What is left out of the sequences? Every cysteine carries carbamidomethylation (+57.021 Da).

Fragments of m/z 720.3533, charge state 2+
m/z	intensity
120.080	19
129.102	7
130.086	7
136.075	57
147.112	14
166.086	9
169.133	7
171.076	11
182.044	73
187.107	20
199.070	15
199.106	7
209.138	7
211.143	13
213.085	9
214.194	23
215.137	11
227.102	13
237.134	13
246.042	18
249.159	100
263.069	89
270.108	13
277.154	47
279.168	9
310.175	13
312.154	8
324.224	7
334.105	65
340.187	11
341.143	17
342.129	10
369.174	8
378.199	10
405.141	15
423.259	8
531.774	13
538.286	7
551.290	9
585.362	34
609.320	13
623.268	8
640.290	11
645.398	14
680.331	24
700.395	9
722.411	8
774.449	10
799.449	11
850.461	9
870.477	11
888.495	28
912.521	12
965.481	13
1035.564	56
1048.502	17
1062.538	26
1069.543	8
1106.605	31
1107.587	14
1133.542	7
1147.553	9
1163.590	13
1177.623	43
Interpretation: DM[+15.9949]AAFNERPIIF (confidence 0.99)
PTMs: oxidation on M2 | Elemental formula: C65H98N16O19S | Theoretical neutral mass: 1438.6915 Da | Backbone bonds with an ion: 8 of 11 | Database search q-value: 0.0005 | Precursor neutral mass: 1438.692 Da
Peak annotations:
263.069 → b2
334.105 → b3
1035.564 → y8
1177.623 → y10
1106.605 → y9
888.495 → y7
120.080 → Imm-F
341.143 → b4-CH4SO
199.070 → b2-CH4SO
405.141 → b4
645.398 → y5
270.108 → b3-CH4SO
870.477 → y7-H2O
774.449 → y6
279.168 → y2
166.086 → y1

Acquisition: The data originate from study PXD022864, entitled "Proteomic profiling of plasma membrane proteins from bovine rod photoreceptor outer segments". Species listed for the study: Bos taurus and Mus musculus. Sample conditions: material: retina serial section; section number: 3. Proteins were proteolysed with trypsin. Which instrument and fragmentation? Q Exactive HF and HCD.